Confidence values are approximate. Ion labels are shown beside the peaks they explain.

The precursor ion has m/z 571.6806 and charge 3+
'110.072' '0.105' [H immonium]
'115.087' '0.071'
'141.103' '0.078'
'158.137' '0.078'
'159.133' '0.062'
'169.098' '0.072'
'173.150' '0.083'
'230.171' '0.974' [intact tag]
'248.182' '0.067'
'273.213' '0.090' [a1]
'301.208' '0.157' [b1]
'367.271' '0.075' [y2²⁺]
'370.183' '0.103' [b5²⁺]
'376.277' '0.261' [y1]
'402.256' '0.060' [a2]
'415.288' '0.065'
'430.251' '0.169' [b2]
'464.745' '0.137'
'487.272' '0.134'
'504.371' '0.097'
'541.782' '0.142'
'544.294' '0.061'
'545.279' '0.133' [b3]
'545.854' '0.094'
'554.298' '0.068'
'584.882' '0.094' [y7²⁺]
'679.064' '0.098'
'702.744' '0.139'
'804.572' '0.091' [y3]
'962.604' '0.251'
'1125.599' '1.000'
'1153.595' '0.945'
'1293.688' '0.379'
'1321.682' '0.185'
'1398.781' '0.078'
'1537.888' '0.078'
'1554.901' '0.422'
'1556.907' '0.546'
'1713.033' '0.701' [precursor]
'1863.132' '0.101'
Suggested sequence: [TMT6plex]-AEDGHAVAK[TMT6plex]K[TMT6plex] (high)
Modifications: a TMT 6/10/11-plex tag on the N-terminus, a TMT 6/10/11-plex tag on K9 and a TMT 6/10/11-plex tag on K10 | Chemical formula: C67[13C]12H132N17[15N]3O21 | Precursor mass error: +0.6 ppm | Intensity explained: 35% | Observed mass: 1712.020 Da | Residues the ladder does not order: G4-H5, A6-V7

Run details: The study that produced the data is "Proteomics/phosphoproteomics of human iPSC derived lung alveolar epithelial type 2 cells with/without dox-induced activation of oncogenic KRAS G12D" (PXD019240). Species sampled: Homo sapiens. Recorded for this sample: strain: iPSC line with NKX2-1 GFP and SFTPC tdTomato reporters; material: iPSC-derived alveolar epithelial type 2 cells; genotype: doxycycline-inducible KRAS G12D in AAVS1; extract: whole proteome; tmt mix: doxycycline vs vehicle. Digest: trypsin. The peptides were measured on Q Exactive HF-X. Fragment m/z values are singly charged equivalents where a charge could be assigned, and as recorded otherwise.